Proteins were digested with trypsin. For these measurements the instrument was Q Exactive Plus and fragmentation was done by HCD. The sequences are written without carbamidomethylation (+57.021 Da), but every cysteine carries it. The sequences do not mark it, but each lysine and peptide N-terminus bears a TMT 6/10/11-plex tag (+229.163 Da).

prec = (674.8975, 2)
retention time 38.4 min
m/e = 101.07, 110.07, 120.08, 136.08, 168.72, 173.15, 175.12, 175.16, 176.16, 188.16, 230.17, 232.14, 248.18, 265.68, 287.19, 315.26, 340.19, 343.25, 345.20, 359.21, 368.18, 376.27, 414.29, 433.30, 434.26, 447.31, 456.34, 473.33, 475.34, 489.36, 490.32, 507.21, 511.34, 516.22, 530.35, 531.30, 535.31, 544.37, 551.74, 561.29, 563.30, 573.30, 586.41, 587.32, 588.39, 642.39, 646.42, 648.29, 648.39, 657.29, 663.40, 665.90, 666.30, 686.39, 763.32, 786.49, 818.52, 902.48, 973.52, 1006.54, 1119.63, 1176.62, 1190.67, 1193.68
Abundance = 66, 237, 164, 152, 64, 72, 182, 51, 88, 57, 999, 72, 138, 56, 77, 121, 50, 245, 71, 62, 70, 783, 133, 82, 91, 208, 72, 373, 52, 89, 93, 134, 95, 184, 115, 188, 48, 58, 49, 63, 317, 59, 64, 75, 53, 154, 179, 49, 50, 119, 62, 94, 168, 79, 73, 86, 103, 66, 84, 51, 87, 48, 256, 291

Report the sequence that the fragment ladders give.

The 2+ precursor ion, m/z 674.8975, has neutral mass 1347.780 Da.

y series, read from the C-terminus, starting from water plus a proton (19.018):
y1 376.27: +357.25 = K(+229.16)
y2 447.31: +71.04 = A
y? 786.49: +339.18 = a stretch of undetermined residues
The last y ion falls 562.30 short of MH+, which corresponds to maybe F + W, after taking off the terminal +229.16; order not shown

Start at 1.007 (a proton) and follow the b series from the N-terminus:
b1 287.19: +286.18 = G with the terminal +229.16
b2 434.26: +147.07 = F
b3 563.30: +129.04 = E
b? 902.48: +339.18 = a stretch of undetermined residues
b? 973.52: +71.04 = A
Beyond the last b ion, up to the whole peptide (MH+, less water): 357.26 = K(+229.16)

Sequence with mass gaps: GFE<339.18>AK.

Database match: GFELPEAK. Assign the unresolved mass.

LPE accounts for the 339.18 gap (calc. 339.179).
Whole peptide: calculated 1347.780 Da, measured 1347.780.

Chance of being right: 98%
Assignments:
* 230.17 = cleaved tag
* 376.27 = y1
* 563.30 = b3
* 447.31 = y2
* 120.08 = imm F
* 434.26 = b2
* 786.49 = y5
* 973.52 = b7
* 287.19 = b1
* 902.48 = b6
* 340.19 = int. ELP
* 535.31 = a3